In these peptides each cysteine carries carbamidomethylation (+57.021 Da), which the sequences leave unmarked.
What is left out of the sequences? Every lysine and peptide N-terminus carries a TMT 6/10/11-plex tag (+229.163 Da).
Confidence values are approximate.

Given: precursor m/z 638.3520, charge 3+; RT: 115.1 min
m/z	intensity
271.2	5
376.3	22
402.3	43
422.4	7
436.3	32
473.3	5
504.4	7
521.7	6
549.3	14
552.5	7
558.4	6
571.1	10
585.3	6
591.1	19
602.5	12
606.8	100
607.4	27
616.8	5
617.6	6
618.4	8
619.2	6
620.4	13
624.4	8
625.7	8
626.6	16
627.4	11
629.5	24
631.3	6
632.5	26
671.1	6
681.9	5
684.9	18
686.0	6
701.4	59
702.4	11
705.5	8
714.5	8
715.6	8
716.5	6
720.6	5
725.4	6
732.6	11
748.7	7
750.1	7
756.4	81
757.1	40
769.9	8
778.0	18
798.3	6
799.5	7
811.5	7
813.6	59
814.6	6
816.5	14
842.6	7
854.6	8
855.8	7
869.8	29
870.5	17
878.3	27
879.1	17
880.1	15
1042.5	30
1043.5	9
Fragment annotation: 701.4 [y6], 816.5 [y7 +D], 473.3 [y8^2 +E], 1042.5 [y9 +P], 521.7 [y9^2], 756.4 [y13^2], 402.3 [b2 +GD], 602.5 [b4 +LS], 715.6 [b5 +L], 436.3 [b6^2 +R], 549.3 [b8^2 +PE], 606.8 [b9^2 +D], 684.9 [b11^2 +GV], 778.0 [b12^2 +W], 813.6 [b13^2 +A], 271.2 [y2-NH3], 799.5 [y7-NH3], 854.6 [b6-NH3], 632.5 [parent-H2O^3], 702.4 [y6 isotope], 1043.5 [y9 isotope]
Assignment: GDLSLRPEDGVWALR, near certain
Elemental formula: C82[13C]4H138N23[15N]O25 | Monoisotopic mass: 1912.0370 Da | Bond coverage: 10 of 14 | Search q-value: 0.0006 | Species: Homo sapiens | Measured neutral mass: 1912.034 Da

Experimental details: Sample organism: Homo sapiens. Peptides were produced with trypsin as the protease. Acquisition: CID on Orbitrap Fusion Lumos. Fragment masses are of low resolution, good to about 0.5 m/z.